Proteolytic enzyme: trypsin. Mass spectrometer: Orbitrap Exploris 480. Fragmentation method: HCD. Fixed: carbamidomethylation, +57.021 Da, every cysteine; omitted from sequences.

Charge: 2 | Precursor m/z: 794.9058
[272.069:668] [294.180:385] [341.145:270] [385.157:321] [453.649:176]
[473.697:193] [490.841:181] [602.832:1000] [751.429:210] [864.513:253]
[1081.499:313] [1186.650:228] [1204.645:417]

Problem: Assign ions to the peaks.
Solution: 272.069: b2; 294.180: y2; 341.145: internal-PDQ; 385.157: b3; 602.832: y10(2+); 751.429: y6; 864.513: y7; 1081.499: b9; 1186.650: y10-H2O; 1204.645: y10

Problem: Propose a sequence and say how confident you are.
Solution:
- [Gln->pyro-Glu]-QCLPDQLKDLTFK - 99%

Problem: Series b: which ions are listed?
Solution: b2, b3 and b9.

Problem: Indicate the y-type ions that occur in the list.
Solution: y2, y6, y7 and y10.